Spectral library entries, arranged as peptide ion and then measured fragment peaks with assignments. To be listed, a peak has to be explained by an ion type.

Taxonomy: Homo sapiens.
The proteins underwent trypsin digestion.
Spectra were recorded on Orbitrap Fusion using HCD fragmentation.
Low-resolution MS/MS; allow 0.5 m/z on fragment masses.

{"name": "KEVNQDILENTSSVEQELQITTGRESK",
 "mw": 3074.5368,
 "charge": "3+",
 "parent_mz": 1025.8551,
 "masses": [129.13,240.15,258.15,357.22,471.27,535.38,567.08,576.36,582.43,599.37,677.43,714.42,760.25,778.50,827.57,891.52,892.55,896.60,940.57,963.73,972.84,1019.91,1125.30,1132.70,1133.68,1181.81,1239.03,1261.66,1262.69,1360.50,1389.81,1409.94,1518.81],
 "heights": [361,208,132,191,120,134,156,173,112,149,323,218,283,718,363,493,180,243,376,258,366,999,537,294,182,411,213,242,221,276,187,280,152],
 "ion": ["y1-H2O","b2-H2O","b2","b3","b4","b9^2+","y10^2+","y5","b5-NH3","b5","y6","b6","y13^2+","y7","b7","y8","y8 isotope","y16^2+","b8","b17-H2O^2+","b17^2+","prec-H2O^3+","y20^2+","y10","y10 isotope","y21^2+","y22^2+","y11","y11 isotope","y24^2+","y12","y25^2+","y13"]}
Probability correct: 99%

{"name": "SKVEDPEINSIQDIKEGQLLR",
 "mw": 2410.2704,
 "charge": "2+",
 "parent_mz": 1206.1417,
 "masses": [175.16,216.20,288.23,297.21,315.26,401.39,444.31,541.31,559.26,560.25,586.42,587.39,715.46,716.51,785.43,786.41,814.19,843.61,844.58,898.50,899.49,927.34,956.66,957.66,984.89,1049.05,1071.67,1072.67,1098.96,1099.62,1182.80,1197.51,1199.71,1200.72,1312.89,1313.86,1340.69,1399.88,1400.88,1455.76,1513.90,1514.88,1627.05,1627.98,1853.06,1854.07],
 "heights": [92,126,36,70,101,50,93,82,698,180,170,58,118,53,76,29,57,161,86,154,63,999,244,134,140,54,114,63,139,77,31,250,187,111,71,48,29,98,91,38,152,130,43,41,153,168],
 "ion": ["y1","b2","y2","b3-H2O","b3","y3","b4","b5-H2O","b5","b5 isotope","y5","y5 isotope","y6","y6 isotope","b7","b7 isotope","y14^2+","y7","y7 isotope","b8","b8 isotope","y16^2+","y8","y8 isotope","y17^2+","y18^2+","y9","y9 isotope","y19^2+","b10","y10-NH3","prec-H2O^2+","y10","y10 isotope","y11","y11 isotope","b12","y12","y12 isotope","b13","y13","y13 isotope","y14","y14 isotope","y16","y16 isotope"]}
Probability correct: 99%